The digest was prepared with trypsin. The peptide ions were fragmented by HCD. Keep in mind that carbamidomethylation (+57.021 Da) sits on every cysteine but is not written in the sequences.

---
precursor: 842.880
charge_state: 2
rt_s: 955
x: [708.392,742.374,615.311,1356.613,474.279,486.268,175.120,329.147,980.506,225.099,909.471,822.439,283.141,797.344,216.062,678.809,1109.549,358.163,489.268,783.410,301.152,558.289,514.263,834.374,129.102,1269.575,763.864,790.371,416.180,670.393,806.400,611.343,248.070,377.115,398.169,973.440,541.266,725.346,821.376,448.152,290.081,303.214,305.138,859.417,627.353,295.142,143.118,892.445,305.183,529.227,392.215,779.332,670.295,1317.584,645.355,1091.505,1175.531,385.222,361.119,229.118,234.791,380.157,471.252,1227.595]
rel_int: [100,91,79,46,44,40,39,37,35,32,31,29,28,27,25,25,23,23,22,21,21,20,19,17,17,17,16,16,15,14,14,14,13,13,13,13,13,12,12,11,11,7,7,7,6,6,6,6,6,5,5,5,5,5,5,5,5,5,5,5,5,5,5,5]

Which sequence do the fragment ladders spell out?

Precursor m/z 842.880 at 2+ works out to 1683.745 Da neutral mass.

The y-ion series, read from the C-terminus, with a start of 19.018 (water plus a proton):
y1 175.120: +156.102 = R
y2 303.214: +128.094 = K
y4 474.279: +171.065 = a gap that fits G + N (order open)
y5 611.343: +137.064 = H
y6 708.392: +97.049 = P
y7 822.439: +114.047 = N
y8 909.471: +87.032 = S
y9 980.506: +71.035 = A
y10 1109.549: +129.043 = E
y11 1269.575: +160.026 = C(+57.02)
y12 1356.613: +87.038 = S
Spacing between the final y ion and MH+: 328.14 = a gap of unknown composition

The b-ion series, read from the N-terminus, with a start of 1.007 (one proton):
b? 216.062: +215.055 = a gap of unknown composition
b? 329.147: +113.085 = L/I
b? 416.180: +87.033 = S

The steps fix [215.055 Da]LSCEASNPH[171.065 Da]KR, where a mass stands for residues that they leave open. L = Leu or Ile.

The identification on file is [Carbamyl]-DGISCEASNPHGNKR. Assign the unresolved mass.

[Carbamyl]-DG accounts for the 215.055 gap (calc. 215.054).
GN accounts for the 171.065 gap (calc. 171.064).
Total: 1683.738 Da calculated, 1683.745 Da from the precursor.

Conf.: near certain, 99%
Assignments:
- 175.120: y(1) +R
- 303.214: y(2) +K
- 474.279: y(4) +GN
- 611.343: y(5) +H
- 708.392: y(6) +P
- 822.439: y(7) +N
- 909.471: y(8) +S
- 980.506: y(9) +A
- 1109.549: y(10) +E
- 1269.575: y(11) +C
- 1356.613: y(12) +S
- 678.809: y(12)(2+)
- 763.864: y(14)(2+) +GI
- 216.062: b(2) +[Carbamyl]-DG
- 329.147: b(3) +I
- 416.180: b(4) +S
- 892.445: y(8)-NH3
- 670.295: y(12)-NH3(2+)
- 398.169: b(4)-H2O
- 301.152: a(3)
- 834.374: prec-NH3(2+)
- 248.070: SC internal
- 290.081: CE internal
- 361.119: CEA internal
- 377.115: SCE internal
- 448.152: SCEA internal